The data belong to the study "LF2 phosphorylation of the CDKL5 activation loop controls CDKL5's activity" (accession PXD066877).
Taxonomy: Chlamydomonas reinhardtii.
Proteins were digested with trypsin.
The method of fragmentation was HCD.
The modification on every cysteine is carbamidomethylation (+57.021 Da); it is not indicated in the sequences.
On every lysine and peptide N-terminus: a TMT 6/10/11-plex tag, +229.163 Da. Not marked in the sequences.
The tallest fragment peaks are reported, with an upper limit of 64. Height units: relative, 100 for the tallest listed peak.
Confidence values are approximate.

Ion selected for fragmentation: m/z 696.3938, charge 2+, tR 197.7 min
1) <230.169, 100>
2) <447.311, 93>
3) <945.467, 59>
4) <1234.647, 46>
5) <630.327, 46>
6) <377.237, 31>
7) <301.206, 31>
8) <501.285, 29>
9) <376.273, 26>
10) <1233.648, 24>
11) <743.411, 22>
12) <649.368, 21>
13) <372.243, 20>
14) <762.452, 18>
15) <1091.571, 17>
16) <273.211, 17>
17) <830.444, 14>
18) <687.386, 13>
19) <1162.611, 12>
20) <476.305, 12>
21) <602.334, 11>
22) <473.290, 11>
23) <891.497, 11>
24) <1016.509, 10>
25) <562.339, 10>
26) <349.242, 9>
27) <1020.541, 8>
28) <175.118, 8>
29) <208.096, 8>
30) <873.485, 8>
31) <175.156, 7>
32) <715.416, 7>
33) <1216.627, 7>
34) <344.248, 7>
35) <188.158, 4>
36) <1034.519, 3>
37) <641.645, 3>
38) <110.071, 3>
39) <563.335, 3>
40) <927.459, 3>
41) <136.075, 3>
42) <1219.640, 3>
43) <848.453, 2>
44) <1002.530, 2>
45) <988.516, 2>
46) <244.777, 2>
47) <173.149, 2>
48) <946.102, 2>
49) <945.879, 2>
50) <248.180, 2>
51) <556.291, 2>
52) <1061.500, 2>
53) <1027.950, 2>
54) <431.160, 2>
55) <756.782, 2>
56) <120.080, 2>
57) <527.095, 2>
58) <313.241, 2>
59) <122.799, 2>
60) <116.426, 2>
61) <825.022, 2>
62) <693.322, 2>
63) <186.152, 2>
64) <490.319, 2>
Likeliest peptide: AAEELSDAK
Confidence: very high
Mods: only the fixed ones
Monoisotopic mass: 1390.7710 Da
Precursor error: +1.5 ppm
Share of listed intensity explained: 73%
Cleavages seen: 8 of 8
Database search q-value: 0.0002
Protein match: Uncharacterized protein (CHLRE_12g542700v5, A0A2K3D6S4)
Neutral mass: 1390.773 Da
Order not shown by the fragments: none
Identified fragments: y1 = 376.273; y2 = 447.311; y3 = 562.339; y4 = 649.368; y5 = 762.452; y6 = 891.497; y7 = 1020.541; y8 = 1091.571; b1 = 301.206; b2 = 372.243; b3 = 501.285; b4 = 630.327; b5 = 743.411; b6 = 830.444; b7 = 945.467; b8 = 1016.509; y6-H2O = 873.485; y7-H2O = 1002.530; b7-H2O = 927.459; a1 = 273.211; a2 = 344.248; a3 = 473.290; a4 = 602.334; a5 = 715.416; a8 = 988.516; precursor-H2O++ = 687.386; tag ion = 230.169